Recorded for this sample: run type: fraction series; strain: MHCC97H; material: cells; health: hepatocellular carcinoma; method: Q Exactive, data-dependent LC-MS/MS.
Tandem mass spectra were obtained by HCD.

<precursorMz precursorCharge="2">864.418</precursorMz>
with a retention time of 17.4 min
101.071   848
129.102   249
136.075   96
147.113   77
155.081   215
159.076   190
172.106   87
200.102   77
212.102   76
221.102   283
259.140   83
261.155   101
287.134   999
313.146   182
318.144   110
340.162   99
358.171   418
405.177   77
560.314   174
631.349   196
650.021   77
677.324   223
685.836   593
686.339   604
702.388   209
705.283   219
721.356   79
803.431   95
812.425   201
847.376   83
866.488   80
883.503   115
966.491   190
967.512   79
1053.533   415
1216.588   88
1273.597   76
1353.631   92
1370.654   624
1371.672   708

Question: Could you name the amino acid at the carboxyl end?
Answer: Residue: glycine (G).

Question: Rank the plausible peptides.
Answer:
#1 TGQAPGYSYTAANKNKG [0.99]

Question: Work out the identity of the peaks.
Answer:
  560.31 y5
  631.35 y6
  702.39 y7
  803.43 y8
  966.49 y9
  1053.53 y10
  1216.59 y11
  1273.60 y12
  1370.65 y13
  685.84 y13++
  721.36 y14++
  159.08 b2
  287.13 b3
  358.17 b4
  1353.63 y13-NH3
  677.32 y13-NH3++
  340.16 b4-H2O
  259.14 a3
  155.08 int. PG
  172.11 int. QA-CO
  200.10 int. QA
  318.14 int. PGY
  405.18 int. PGYS
  101.07 imm. Q
  136.08 imm. Y
  686.34 y13++ isotope

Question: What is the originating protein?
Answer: Cytochrome c (CYCS, P99999), residues 41 to 57.

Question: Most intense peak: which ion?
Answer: The m/z 287.134 peak is b3, meaning the first 3 residues (TGQ), charge 1+.

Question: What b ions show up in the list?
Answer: b2, b3 and b4.